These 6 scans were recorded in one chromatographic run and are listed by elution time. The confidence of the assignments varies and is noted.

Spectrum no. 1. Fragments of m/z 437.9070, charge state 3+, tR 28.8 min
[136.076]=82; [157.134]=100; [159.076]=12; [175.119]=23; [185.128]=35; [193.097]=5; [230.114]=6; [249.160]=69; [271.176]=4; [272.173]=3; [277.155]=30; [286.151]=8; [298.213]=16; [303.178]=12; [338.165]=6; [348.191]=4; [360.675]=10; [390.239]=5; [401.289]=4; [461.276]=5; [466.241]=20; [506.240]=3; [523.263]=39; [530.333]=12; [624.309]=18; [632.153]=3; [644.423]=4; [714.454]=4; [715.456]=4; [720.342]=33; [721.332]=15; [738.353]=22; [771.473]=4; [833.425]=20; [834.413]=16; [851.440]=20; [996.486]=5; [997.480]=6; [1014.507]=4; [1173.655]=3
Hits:
1. AILYLNTGYQR (very high)
Formula: C60H94N16O17
Assignments:
* 136.076 = imm. Y
* 157.134 = a2
* 175.119 = y1
* 185.128 = b2
* 249.160 = internal LY-CO
* 277.155 = internal LY
* 286.151 = y2-NH3
* 298.213 = b3
* 303.178 = y2
* 360.675 = y6-H2O++
* 390.239 = internal ILY
* 461.276 = b4
* 466.241 = y3
* 506.240 = y4-NH3
* 523.263 = y4
* 624.309 = y5
* 720.342 = y6-H2O
* 721.332 = y6-NH3
* 738.353 = y6
* 833.425 = y7-H2O
* 834.413 = y7-NH3
* 851.440 = y7
* 996.486 = y8-H2O
* 997.480 = y8-NH3
* 1014.507 = y8
Likely co-fragmented peptide: TGALELLR [z=2] - b2 159.076, b3 230.114, y3 401.289, y4 530.333, y6 714.454, y7 771.473

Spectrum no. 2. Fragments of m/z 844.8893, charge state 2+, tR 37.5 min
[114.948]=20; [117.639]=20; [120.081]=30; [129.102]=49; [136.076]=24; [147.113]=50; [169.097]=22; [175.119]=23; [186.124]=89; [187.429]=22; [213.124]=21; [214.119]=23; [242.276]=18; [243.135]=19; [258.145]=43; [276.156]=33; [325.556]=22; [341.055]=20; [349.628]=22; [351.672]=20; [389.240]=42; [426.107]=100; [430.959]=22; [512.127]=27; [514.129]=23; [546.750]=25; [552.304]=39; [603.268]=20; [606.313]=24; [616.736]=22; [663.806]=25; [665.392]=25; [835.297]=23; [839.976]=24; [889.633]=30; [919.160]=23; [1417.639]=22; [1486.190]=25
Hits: not identified

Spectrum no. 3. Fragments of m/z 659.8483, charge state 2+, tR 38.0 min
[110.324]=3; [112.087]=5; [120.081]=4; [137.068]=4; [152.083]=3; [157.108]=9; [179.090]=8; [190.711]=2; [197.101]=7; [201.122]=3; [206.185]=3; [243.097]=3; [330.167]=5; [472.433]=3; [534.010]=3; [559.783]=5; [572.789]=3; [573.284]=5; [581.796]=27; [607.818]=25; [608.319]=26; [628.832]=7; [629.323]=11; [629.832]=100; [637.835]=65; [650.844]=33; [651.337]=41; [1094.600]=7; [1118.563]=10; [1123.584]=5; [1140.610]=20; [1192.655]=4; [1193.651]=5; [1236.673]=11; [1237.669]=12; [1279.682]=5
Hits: no reliable match

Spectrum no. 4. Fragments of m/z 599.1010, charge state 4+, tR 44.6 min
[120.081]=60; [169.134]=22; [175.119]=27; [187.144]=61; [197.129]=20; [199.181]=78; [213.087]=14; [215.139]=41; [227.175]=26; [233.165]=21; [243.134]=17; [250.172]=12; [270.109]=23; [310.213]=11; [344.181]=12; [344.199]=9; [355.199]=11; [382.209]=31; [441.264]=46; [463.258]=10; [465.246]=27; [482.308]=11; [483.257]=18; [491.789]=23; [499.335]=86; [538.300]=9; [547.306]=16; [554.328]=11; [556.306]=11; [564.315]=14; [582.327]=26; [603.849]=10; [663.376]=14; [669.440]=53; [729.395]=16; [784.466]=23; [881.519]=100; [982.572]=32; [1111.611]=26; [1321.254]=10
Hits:
1. LLPVGQTVFITIETPDGIPVKR (high)
Formula: C111H185N27O31
Assignments:
* 120.081 = imm. F
* 169.134 = internal PV-CO
* 175.119 = y1
* 187.144 = internal IT-CO
* 197.129 = internal PV
* 199.181 = a2
* 213.087 = internal PD
* 215.139 = internal IT
* 227.175 = b2
* 243.134 = internal IE
* 250.172 = y4++
* 270.109 = internal PDG
* 310.213 = internal LPV
* 344.181 = internal TIE
* 382.209 = internal PVGQ
* 441.264 = y8++
* 482.308 = y4-NH3
* 483.257 = internal PVGQT
* 491.789 = y9++
* 499.335 = y4
* 547.306 = y10-H2O++
* 556.306 = y10++
* 582.327 = internal PVGQTV
* 603.849 = y11-H2O++
* 663.376 = y12++
* 669.440 = y6
* 784.466 = y7
* 881.519 = y8
* 982.572 = y9
* 1111.611 = y10

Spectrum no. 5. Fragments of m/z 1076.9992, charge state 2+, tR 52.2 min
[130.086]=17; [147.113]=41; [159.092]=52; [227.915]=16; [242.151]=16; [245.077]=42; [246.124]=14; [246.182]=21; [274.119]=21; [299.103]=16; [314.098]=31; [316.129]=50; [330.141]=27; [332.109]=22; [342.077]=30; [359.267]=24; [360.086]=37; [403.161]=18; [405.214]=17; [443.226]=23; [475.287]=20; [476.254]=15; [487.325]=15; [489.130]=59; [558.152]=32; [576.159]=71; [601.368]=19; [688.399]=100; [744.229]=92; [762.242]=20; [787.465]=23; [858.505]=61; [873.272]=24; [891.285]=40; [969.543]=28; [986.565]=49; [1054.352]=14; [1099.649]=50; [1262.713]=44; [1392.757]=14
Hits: unidentified

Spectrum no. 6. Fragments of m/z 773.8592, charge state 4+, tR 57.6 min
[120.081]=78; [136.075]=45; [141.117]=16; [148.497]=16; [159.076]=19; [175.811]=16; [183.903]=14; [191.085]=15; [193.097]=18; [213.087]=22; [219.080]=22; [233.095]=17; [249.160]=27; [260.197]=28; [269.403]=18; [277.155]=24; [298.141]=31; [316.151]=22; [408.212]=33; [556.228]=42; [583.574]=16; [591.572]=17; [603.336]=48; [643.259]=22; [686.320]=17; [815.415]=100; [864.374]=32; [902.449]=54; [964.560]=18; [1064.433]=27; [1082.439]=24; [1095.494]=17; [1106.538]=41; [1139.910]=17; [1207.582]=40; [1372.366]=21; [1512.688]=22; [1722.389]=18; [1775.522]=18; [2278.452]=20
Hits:
1. YLGDQDATMSILDISMMTGFSPDVEDLK (high)
Formula: C133H210N30O48S3
Assignments:
* 120.081 = imm. F
* 136.075 = imm. Y
* 159.076 = internal TG
* 191.085 = internal MS-CO
* 213.087 = internal PD
* 219.080 = internal MS
* 233.095 = internal TM
* 249.160 = a2
* 260.197 = y2
* 277.155 = b2
* 298.141 = internal DIS-H2O
* 316.151 = internal DIS
* 408.212 = y7++
* 556.228 = internal PDVED
* 603.336 = y5
* 815.415 = y7
* 864.374 = b8
* 902.449 = y8
* 1064.433 = b10-H2O
* 1082.439 = b10
* 1106.538 = y10
* 1207.582 = y11

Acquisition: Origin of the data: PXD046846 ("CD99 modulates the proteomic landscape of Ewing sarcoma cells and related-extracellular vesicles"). The sample material stems from Homo sapiens. Vesicles precipitated from 24 h conditioned medium (vesicle-depleted serum) with ExoQuick-TC, desalted, RIPA lysis, acetone precipitation, reduction/alkylation, trypsin digestion; C18 UHPLC, Q Exactive Plus, positive mode, data-dependent top 10 HCD, label-free MaxQuant quantification. The proteins were cleaved with trypsin.